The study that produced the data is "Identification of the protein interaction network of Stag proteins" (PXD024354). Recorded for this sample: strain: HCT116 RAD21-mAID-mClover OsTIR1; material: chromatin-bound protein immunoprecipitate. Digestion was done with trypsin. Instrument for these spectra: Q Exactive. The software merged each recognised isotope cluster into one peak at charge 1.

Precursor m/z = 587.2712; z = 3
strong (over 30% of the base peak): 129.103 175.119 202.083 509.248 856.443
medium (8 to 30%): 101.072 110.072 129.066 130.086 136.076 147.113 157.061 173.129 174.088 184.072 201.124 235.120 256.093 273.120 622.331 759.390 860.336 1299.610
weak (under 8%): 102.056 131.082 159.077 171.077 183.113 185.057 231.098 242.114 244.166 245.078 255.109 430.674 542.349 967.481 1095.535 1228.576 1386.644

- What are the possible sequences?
  NSATSADEQPHIGNYR
Estimated confidence: confident

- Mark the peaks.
  immonium Q 101.072; immonium E 102.056; immonium H 110.072; int. SA-CO 131.082; immonium Y 136.076; int. SA 159.077; a2 174.088; y1 175.119; b2-H2O 184.072; b2-NH3 185.057; b2 202.083; int. PH 235.120; int. DE 245.078; b3-H2O 255.109; b3-NH3 256.093; b3 273.120; y4 509.248; y5 622.331; y6 759.390; y7 856.443; y8-NH3 967.481; y9-H2O 1095.535; y10 1228.576; y11 1299.610; y12 1386.644

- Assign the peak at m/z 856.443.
  m/z 856.443 is identified as y7, representing the last 7 residues (PHIGNYR), charge 1+.

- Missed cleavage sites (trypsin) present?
  No site was missed.